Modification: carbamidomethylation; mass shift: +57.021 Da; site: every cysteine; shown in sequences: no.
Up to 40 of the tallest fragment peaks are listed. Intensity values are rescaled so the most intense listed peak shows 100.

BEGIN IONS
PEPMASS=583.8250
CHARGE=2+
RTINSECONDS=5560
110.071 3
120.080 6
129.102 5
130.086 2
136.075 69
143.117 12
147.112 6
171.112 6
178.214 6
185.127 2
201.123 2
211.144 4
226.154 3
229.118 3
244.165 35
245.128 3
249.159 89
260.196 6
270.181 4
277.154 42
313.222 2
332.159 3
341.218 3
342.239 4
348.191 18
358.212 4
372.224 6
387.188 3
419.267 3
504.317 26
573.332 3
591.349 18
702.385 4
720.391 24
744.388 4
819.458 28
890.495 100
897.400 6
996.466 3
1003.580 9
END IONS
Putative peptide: YLAVESPFLK - high
Modifications: none
Chemical formula: C57H87N11O15
Theoretical neutral mass: 1165.6383 Da
Precursor error: -2.5 ppm
Share of listed intensity explained: 85%
Bonds covered: 8 of 9
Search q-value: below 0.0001
Source protein: Carnitine O-palmitoyltransferase 1, liver isoform (CPT1A, P50416)
Protein positions: 666-675
Order not fixed by the main ion series: P7-F8
Interpreted peaks:
mz,ion
120.080,Imm-F
129.102,y1-18
130.086,y1-17
136.075,Imm-Y
143.117,internal-AV-28
147.112,y1
171.112,internal-AV
185.127,internal-LA
201.123,internal-VE-28
229.118,internal-VE
245.128,internal-PF
249.159,a2
260.196,y2
277.154,b2
332.159,internal-SPF
348.191,b3
358.212,internal-PFL
387.188,internal-AVES
504.317,y4
573.332,y5-18
591.349,y5
702.385,y6-18
720.391,y6
819.458,y7
890.495,y8
1003.580,y9

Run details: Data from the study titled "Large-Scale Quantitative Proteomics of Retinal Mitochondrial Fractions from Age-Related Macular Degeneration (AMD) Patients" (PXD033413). The material is from Homo sapiens. The proteins had been digested by trypsin. Mass spectrometer: Orbitrap Fusion Lumos.